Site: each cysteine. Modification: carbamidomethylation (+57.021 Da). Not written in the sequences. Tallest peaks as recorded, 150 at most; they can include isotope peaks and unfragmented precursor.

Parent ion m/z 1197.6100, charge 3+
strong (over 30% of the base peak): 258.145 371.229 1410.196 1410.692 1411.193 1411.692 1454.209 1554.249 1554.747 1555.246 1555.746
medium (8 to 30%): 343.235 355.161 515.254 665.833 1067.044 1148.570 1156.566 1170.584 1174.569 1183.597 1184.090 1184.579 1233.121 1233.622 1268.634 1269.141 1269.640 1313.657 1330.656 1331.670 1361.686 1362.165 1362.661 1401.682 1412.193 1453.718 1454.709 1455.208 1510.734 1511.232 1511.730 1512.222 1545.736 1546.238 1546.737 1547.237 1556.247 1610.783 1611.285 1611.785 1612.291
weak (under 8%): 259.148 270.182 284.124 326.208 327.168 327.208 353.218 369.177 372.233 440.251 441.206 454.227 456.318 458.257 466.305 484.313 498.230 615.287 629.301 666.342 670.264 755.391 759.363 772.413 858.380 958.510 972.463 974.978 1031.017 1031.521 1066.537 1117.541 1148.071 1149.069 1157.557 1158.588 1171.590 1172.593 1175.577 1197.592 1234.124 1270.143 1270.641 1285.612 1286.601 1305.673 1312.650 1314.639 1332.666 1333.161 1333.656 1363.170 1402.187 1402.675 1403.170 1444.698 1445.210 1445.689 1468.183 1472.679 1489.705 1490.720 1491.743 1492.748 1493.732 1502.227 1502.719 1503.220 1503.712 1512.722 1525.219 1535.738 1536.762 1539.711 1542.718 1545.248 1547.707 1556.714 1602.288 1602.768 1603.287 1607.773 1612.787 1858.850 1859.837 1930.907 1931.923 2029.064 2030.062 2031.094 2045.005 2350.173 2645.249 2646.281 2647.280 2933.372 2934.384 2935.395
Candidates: {"TGVLISNSPGEAVAYAIFNLQDRGPFMINPQDR": "99%"}
Mods: none
Formula: C159H248N44O49S
Calculated monoisotopic mass: 3589.7988 Da
Precursor error: +2.6 ppm
Explained intensity: 81%
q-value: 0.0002
Annotated peaks:
mz,ion
515.254,y4
629.301,y5
1117.541,y9
1174.569,y10
1330.656,y11
665.833,y11(2+)
1031.017,y17(2+)
1066.537,y18(2+)
1148.071,y19(2+)
1183.597,y20(2+)
1233.121,y21(2+)
1268.634,y22(2+)
1361.686,y24(2+)
1410.196,y25(2+)
1453.718,y26(2+)
1510.734,y27(2+)
1554.249,y28(2+)
1610.783,y29(2+)
258.145,b3
371.229,b4
484.313,b5
772.413,b8
498.230,y4-17
1156.566,y10-18
1312.650,y11-18
1313.657,y11-17
1556.714,y13-17
1930.907,y16-17
1401.682,y25-17(2+)
1444.698,y26-18(2+)
1445.210,y26-17(2+)
1502.227,y27-17(2+)
1545.248,y28-18(2+)
1545.736,y28-17(2+)
1602.288,y29-17(2+)
353.218,b4-18
466.305,b5-18
755.391,b8-17
343.235,a4
456.318,a5
270.182,internal GVL
284.124,internal PGE
355.161,internal PGEA
454.227,internal PGEAV
259.148,b3 13C
372.233,b4 13C
1031.521,y17(2+) 13C
1067.044,y18(2+) 13C
1148.570,y19(2+) 13C
1149.069,y19(2+) 13C2
1175.577,y10 13C
1184.090,y20(2+) 13C
1233.622,y21(2+) 13C
1234.124,y21(2+) 13C2
1269.141,y22(2+) 13C
1269.640,y22(2+) 13C2
1270.143,y22(2+) 13C3
1331.670,y11 13C
1332.666,y11 13C2
1402.187,y25-17(2+) 13C
1410.692,y25(2+) 13C
1411.193,y25(2+) 13C2
1411.692,y25(2+) 13C3
1454.209,y26(2+) 13C
1454.709,y26(2+) 13C2
1455.208,y26(2+) 13C3
1502.719,y27-17(2+) 13C
1503.220,y27-17(2+) 13C2
1503.712,y27-17(2+) 13C3
1511.232,y27(2+) 13C
1511.730,y27(2+) 13C2
1512.222,y27(2+) 13C3
1546.238,y28-17(2+) 13C
1546.737,y28-17(2+) 13C2
1547.237,y28-17(2+) 13C3
1554.747,y28(2+) 13C
1555.246,y28(2+) 13C2
1555.746,y28(2+) 13C3
1611.285,y29(2+) 13C
1611.785,y29(2+) 13C2
1612.291,y29(2+) 13C3
1931.923,y16-17 13C

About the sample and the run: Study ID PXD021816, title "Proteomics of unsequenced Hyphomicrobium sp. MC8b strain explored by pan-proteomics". Species: Hyphomicrobium sp. MC8b. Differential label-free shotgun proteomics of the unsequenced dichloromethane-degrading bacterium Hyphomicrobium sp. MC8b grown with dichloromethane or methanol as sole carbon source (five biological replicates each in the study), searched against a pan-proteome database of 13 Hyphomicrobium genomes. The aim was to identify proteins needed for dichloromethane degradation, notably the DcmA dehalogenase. Recorded for this sample: strain: MC8b; material: cells; medium: mineral minimal medium; time: exponential phase; genome: PRJEB40967. Enzyme used for proteolysis: trypsin. Spectra were acquired on Q Exactive HF.